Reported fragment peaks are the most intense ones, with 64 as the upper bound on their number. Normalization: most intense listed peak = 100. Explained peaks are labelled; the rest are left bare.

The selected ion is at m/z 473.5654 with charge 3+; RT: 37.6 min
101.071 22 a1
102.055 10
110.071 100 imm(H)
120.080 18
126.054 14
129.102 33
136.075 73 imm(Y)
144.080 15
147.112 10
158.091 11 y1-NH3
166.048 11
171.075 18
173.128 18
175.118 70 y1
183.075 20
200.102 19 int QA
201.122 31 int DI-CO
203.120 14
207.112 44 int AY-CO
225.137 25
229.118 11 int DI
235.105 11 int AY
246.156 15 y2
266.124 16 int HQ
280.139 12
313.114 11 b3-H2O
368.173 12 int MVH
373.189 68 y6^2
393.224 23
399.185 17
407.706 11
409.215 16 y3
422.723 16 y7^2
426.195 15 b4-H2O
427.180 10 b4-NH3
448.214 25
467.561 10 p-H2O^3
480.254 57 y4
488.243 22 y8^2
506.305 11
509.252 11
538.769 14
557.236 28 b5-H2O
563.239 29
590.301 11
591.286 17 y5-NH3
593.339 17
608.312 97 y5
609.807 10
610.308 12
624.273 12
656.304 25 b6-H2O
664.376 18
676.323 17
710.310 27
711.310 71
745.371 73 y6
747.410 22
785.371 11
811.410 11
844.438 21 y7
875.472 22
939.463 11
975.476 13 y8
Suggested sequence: QSDIMVHQAYAR
P(correct): 0.99
Molecular formula: C60H95N19O19S; Error: -2.0 ppm; Backbone bonds with an ion: 8 of 11; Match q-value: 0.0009; Organism: Vibrio cholerae; Neutral mass: 1417.674 Da

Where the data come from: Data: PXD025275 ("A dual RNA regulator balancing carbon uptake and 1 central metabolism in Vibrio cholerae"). The specimen is from Vibrio cholerae O1 biovar El Tor str. N16961. Sample details: material: cell lysate immunoprecipitate; genotype: wild type with SPA-tagged vcdP over-expression plasmid; treatment: anti-FLAG pull-down; medium: LB; time: mid-log phase. The proteins were cleaved with trypsin. Spectra were acquired by HCD fragmentation; the instrument was Q Exactive Plus.